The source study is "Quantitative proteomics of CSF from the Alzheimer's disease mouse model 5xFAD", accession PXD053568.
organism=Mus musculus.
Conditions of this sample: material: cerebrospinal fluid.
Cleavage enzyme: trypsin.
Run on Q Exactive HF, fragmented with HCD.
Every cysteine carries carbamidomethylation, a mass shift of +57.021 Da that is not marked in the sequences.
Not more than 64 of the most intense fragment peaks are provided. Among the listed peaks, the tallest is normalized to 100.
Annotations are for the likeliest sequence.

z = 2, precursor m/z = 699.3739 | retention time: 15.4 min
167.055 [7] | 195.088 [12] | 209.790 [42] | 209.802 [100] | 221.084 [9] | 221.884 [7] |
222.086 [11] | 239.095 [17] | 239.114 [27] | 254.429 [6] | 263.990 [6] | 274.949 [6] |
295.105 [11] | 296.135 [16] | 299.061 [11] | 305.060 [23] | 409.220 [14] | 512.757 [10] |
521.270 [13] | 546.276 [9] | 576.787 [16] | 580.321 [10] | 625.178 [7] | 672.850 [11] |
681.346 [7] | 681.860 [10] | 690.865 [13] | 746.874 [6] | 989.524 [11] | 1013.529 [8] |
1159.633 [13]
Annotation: 989.524 -> y8, 1159.633 -> y10 +GL, 580.321 -> y10^2, 239.114 -> b2 +TH, 296.135 -> b3 +G, 409.220 -> b4 +L, 546.276 -> b5 +H, 512.757 -> b9^2, 576.787 -> b10^2 +Q, 690.865 -> precursor-NH3^2
Candidate: THGLHLNNHQVK
Probability: 99%
Other possibilities: none in contention
PTMs: none
Formula: C60H96N22O17
Monoisotopic mass: 1396.7324 Da
Precursor mass error: +0.6 ppm
Intensity explained: 30%
Backbone bonds with an ion: 6 of 11
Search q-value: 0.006
Measured neutral mass: 1396.733 Da